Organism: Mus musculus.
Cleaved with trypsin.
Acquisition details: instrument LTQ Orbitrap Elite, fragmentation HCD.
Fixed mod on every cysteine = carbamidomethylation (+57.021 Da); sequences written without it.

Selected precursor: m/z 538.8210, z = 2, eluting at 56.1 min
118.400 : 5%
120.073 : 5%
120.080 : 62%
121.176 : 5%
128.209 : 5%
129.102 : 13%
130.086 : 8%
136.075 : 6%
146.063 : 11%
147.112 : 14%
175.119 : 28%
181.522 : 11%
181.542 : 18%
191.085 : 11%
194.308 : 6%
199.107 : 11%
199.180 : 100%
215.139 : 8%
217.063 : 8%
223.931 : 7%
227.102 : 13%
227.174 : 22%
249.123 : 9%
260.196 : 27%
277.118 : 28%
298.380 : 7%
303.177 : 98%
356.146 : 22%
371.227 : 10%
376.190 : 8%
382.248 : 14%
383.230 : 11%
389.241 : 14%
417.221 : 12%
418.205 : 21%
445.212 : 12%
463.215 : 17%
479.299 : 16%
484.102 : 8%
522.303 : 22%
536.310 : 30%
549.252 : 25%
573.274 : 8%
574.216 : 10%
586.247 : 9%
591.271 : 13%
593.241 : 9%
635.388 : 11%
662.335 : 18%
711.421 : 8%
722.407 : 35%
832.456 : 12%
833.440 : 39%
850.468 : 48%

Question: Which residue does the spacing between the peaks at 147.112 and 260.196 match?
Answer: Subtraction gives 113.084, which matches the residue mass of leucine or isoleucine (L/I) (113.084).

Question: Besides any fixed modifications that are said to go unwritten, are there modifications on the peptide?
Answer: Negative.

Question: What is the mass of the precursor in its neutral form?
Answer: M = (m/z − 1.00728) × 2 = 1075.627 Da.

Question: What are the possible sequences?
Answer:
#1 LIQSVFEIK (confidence 99%)

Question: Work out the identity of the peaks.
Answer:
a2+: 199.180
imm. F: 120.080
y7+: 850.468
y7-NH3+: 833.440
y6+: 722.407
y4+: 536.310
internal FE: 277.118
y2+: 260.196
b2+: 227.174
internal SVFE: 463.215
y1+: 147.112
y3+: 389.241
y1-H2O+: 129.102
y7-H2O+: 832.456
y7-NH3++: 417.221
y3-H2O+: 371.227
internal FE-CO: 249.123
internal VFE: 376.190
y1-NH3+: 130.086

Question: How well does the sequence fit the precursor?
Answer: The deviation from the calculated m/z of 538.8211 is -0.3 ppm.

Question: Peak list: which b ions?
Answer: b2.